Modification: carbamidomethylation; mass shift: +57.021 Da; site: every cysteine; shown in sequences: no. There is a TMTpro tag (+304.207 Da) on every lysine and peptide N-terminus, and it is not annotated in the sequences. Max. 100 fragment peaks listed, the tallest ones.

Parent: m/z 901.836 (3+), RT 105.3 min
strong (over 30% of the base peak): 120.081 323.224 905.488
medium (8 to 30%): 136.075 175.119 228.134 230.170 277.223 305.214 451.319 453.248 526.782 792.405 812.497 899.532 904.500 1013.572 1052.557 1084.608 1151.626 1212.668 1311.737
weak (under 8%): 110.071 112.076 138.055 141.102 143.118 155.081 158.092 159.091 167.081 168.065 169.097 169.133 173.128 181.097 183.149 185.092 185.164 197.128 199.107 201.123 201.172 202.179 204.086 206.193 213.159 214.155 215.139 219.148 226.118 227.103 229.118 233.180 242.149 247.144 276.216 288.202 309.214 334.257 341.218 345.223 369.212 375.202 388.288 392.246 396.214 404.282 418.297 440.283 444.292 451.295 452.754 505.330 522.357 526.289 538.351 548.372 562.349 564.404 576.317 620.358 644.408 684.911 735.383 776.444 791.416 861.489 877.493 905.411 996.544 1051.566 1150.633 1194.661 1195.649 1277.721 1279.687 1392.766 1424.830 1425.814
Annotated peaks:
175.12 → y1 +R
288.20 → y2 +L
345.22 → y3 +G
444.29 → y4 +V
644.41 → y6 +SL
812.50 → y8 +PA
899.53 → y9 +S
1013.57 → y10 +N
1084.61 → y11 +A
1212.67 → y12 +Q
1311.74 → y13 +V
1424.83 → y14 +L
392.25 → b1 +S
505.33 → b2 +I
620.36 → b3 +D
735.38 → b4 +N[+0.9840]
792.41 → b5 +G
905.49 → b6 +I
1052.56 → b7 +F
1151.63 → b8 +V
1279.69 → b9 +Q
1392.77 → b10 +L
158.09 → y1-NH3
996.54 → y10-NH3
1194.66 → y12-H2O
1195.65 → y12-NH3
877.49 → a6
141.10 → int(PA-CO)
167.08 → int(SP-H2O)
169.10 → int(PA)
173.13 → int(SL-CO)
185.09 → int(SP)
185.16 → int(LV-CO)
201.12 → int(SL)
213.16 → int(LV)
214.16 → int(QL-CO)
219.15 → int(FV-CO)
228.13 → int(VQ)
229.12 → int(ID)
242.15 → int(QL)
247.14 → int(FV)
341.22 → int(VQL)
369.21 → int(PASL)
375.20 → int(FVQ)
440.28 → int(VQLV)
120.08 → imm(F)
305.21 → cleaved tag
Best hit: SIDN[+0.9840]GIFVQLVQANSPASLVGLR
Match confidence: 99%
Modifications: deamidation on N4
Formula: C114[13C]7H200N30[15N]2O37
Monoisotopic mass: 2702.4928 Da
Share of listed intensity explained: 58%
Bond coverage: 20 of 22
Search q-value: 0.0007
From protein: Syntenin-1 (SDCBP, O00560)
Organism: Homo sapiens
Measured neutral mass: 2702.486 Da
Stretches of unproven order: P16-A17, S18-L19

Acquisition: The biological material was derived from Homo sapiens. Proteolysis was carried out with trypsin. Instrument: Orbitrap Exploris 480, HCD.